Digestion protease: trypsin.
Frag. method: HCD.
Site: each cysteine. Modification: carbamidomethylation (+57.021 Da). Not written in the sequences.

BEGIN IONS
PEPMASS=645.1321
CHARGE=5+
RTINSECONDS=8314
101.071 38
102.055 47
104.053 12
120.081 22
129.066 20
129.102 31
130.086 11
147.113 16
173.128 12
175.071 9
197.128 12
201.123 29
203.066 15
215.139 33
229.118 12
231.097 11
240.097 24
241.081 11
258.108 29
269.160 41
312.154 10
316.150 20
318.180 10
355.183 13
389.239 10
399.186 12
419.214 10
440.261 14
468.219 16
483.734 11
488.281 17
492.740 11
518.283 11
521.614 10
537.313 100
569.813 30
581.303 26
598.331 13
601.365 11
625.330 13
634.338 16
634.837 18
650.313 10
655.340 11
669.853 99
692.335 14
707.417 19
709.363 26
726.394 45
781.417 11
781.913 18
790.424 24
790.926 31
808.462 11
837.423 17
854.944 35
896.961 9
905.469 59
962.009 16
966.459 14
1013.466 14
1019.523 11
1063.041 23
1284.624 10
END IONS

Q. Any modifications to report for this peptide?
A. No, none to report.

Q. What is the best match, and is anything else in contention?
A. ENKNLQQEISDLTEQIAEGGKQIHELEK
Certainty: 0.99

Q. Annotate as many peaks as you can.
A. 669.853 -> y12++, 905.469 -> y16++, 102.055 -> a1, 726.394 -> y13++, 101.071 -> Imm-Q, 854.944 -> y15++, 215.139 -> int. LT, 129.102 -> y1-H2O, 790.926 -> y14++ 13C, 569.813 -> y10++, 201.123 -> int. IS, 258.108 -> int. QE, 709.363 -> b6-H2O, 581.303 -> b5-H2O, 240.097 -> int. QE-H2O, 790.424 -> y14++, 1063.041 -> y19++, 316.150 -> int. ISD, 781.913 -> y14-NH3++, 634.837 -> y11++ 13C, 837.423 -> b7-H2O, 962.009 -> y17++, 147.113 -> y1, 634.338 -> y11++, 468.219 -> b4-H2O, 203.066 -> int. SD, 966.459 -> b8-H2O, 355.183 -> b6-H2O++, 625.330 -> y11-H2O++, 197.128 -> int. LT-H2O, 173.128 -> int. IS-CO, 229.118 -> int. DL, 655.340 -> y5, 231.097 -> int. TE, 518.283 -> y4, 492.740 -> b8++, 130.086 -> y1-NH3, 1019.523 -> y18++, 781.417 -> y14-H2O++, 483.734 -> b8-H2O++, 419.214 -> b7-H2O++, 389.239 -> y3, 650.313 -> b11++, 175.071 -> int. SD-CO, 896.961 -> y16-NH3++

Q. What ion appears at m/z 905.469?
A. The signal at m/z 905.469 corresponds to y16++, namely the last 16 residues (TEQIAEGGKQIHELEK), charge 2+.

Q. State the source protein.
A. Myosin-8 (MYH8, P13535), residues 1504 to 1531.

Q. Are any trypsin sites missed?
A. Missed cleavages: 2; C-terminal to K3 and K21.